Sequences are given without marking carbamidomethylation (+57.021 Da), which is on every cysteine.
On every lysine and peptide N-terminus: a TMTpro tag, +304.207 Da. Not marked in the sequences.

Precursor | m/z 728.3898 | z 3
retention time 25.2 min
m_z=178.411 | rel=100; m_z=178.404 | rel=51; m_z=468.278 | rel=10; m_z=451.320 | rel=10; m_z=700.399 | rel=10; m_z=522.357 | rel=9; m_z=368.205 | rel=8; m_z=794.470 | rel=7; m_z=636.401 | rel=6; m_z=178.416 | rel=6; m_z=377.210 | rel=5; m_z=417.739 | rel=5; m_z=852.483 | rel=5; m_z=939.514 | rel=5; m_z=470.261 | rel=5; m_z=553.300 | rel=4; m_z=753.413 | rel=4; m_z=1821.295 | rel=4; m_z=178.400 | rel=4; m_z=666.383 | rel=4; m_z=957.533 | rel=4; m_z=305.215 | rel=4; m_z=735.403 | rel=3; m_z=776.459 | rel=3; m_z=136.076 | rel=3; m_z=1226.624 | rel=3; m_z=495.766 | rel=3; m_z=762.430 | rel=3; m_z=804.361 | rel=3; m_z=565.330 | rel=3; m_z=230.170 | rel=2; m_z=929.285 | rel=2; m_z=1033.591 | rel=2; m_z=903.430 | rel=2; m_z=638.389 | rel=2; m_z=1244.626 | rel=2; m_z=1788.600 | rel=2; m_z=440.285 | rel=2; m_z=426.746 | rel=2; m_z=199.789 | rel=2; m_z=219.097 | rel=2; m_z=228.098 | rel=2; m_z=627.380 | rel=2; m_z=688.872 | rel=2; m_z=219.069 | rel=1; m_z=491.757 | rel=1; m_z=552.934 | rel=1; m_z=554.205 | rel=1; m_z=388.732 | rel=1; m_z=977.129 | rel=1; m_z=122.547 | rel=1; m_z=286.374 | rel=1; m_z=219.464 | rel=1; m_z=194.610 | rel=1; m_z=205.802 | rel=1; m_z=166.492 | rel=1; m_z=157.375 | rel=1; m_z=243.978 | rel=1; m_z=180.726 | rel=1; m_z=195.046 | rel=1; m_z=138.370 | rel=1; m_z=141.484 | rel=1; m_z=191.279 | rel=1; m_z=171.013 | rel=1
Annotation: 451.320 (y1 +K); 522.357 (y2 +A); 636.401 (y3 +N); 794.470 (y5 +GT); 957.533 (y6 +Y); 553.300 (b2 +TM[Oxidation]); 666.383 (b3 +I); 753.413 (b4 +S); 852.483 (b5 +V); 939.514 (b6 +S); 1226.624 (b9 +SAE); 776.459 (y5-H2O); 388.732 (y5-H2O++); 470.261 (y6-H2O++); 735.403 (b4-H2O); 1033.591 (b8-CH4SO); 638.389 (a3); 136.076 (imm(Y)); 305.215 (tag ion)
Sequences that fit:
* TM[Oxidation]ISVSSAEYGTNAK: 99%
Theoretical neutral mass: 2182.1437 Da | Intensity explained: 25% | Cleavages seen: 10 of 14 | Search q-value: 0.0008 | Source protein: Protein PRRC2C (PRRC2C, Q9Y520) | Position in protein: 2170-2184 | Protein's organism: Homo sapiens | Observed mass: 2182.148 Da

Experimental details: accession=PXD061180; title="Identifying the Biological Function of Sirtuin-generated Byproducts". Sample origin: Homo sapiens. Conditions of this sample: strain: HCT116; material: cell lysate; extract: soluble fraction after 48-58 °C heat gradient; multiplexed treatments: water control, O-acetyl-ADP-ribose, ADP-ribose, nicotinamide, NAD, AMP (1 mM each). enzyme=trypsin. Measured on Orbitrap Fusion Lumos (HCD).